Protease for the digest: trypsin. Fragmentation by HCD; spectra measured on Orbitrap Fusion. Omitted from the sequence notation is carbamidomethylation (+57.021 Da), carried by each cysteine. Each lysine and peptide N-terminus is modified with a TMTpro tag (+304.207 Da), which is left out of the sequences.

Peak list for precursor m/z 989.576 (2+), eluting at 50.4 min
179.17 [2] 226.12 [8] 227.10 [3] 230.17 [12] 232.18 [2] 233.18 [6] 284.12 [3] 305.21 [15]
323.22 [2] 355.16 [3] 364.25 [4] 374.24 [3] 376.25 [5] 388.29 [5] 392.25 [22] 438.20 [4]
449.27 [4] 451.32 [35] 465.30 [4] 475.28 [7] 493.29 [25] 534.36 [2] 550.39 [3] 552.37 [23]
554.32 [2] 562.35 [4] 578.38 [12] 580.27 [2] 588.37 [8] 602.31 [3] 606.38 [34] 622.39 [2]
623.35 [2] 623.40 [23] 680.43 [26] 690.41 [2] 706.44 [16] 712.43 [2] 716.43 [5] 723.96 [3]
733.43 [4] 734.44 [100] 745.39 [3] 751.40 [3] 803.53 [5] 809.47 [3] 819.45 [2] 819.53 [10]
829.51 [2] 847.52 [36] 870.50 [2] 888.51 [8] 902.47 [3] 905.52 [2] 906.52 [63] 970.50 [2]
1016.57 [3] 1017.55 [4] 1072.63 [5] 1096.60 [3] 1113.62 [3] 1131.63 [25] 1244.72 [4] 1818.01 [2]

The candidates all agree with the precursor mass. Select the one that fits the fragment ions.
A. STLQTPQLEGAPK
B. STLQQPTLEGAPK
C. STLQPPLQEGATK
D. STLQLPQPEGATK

D; STLQLPQPEGATK. Matches among the b and y ions: 6 for A, 6 for B, 10 for C and 14 for D.

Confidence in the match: confident, 99%
Identified fragments: 451.32 y1; 552.37 y2; 623.40 y3; 680.43 y4; 809.47 y5; 906.52 y6; 1131.63 y8; 1244.72 y9; 392.25 b1; 493.29 b2; 606.38 b3; 734.44 b4; 847.52 b5; 1072.63 b7; 534.36 y2-H2O; 888.51 y6-H2O; 1016.57 y7-H2O; 1017.55 y7-NH3; 1113.62 y8-H2O; 475.28 b2-H2O; 588.37 b3-H2O; 716.43 b4-H2O; 829.51 b5-H2O; 364.25 a1; 465.30 a2; 578.38 a3; 706.44 a4; 819.53 a5; 226.12 internal-PQ; 227.10 internal-PE; 284.12 internal-PEG; 355.16 internal-QPE; 580.27 internal-PQPEGA; 305.21 cleaved tag